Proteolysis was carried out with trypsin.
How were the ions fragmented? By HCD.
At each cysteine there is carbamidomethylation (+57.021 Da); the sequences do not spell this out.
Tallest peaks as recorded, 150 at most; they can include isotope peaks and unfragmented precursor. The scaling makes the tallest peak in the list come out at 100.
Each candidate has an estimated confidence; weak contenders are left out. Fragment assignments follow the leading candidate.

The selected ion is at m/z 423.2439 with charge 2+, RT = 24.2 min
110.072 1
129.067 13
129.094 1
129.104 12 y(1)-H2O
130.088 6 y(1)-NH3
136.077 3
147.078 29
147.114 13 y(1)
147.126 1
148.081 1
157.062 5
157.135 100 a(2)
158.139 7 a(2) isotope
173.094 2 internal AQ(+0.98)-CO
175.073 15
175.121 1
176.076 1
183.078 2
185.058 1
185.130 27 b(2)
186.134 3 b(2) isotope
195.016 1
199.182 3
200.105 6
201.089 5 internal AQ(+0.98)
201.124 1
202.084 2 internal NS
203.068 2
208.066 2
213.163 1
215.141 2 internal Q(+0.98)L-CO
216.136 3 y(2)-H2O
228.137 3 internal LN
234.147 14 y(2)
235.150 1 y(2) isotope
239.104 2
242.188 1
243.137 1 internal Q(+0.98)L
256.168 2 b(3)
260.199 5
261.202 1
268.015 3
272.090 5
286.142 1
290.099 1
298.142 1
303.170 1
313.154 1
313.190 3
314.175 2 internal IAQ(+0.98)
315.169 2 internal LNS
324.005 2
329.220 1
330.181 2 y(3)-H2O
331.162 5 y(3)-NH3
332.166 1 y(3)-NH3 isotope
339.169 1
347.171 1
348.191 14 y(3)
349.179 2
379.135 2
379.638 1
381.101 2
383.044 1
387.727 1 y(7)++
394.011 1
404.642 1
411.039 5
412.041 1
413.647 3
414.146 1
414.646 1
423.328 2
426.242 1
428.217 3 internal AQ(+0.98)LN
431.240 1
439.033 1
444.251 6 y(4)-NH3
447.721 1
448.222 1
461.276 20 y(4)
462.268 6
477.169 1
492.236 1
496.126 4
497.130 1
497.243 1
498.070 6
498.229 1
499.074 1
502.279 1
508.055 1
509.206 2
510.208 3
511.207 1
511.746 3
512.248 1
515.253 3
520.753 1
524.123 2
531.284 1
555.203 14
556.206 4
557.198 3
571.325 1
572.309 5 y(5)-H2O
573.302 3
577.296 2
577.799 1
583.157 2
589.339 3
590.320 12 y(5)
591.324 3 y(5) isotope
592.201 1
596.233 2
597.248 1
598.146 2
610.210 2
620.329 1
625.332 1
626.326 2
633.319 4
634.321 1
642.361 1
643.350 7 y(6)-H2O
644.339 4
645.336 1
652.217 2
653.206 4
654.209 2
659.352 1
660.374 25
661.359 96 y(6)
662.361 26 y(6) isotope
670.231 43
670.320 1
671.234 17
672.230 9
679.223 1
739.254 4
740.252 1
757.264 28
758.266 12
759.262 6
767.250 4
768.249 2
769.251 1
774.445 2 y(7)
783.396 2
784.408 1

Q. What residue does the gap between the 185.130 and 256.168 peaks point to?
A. The spacing of 71.038 matches alanine (A), whose residue mass is 71.037.

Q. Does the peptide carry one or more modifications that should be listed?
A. Yes, the following: deamidation on Q4.

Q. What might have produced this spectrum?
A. AIAQ(+0.98)LNSK (prob. 0.99)

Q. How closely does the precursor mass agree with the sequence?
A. The calculated m/z equals 423.2400; accordingly, the error equals +9.2 ppm.

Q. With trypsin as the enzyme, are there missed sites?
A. The peptide contains none.

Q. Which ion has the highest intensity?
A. The signal at m/z 157.135 is annotated a(2): the first 2 residues (AI), charge 1+, minus CO.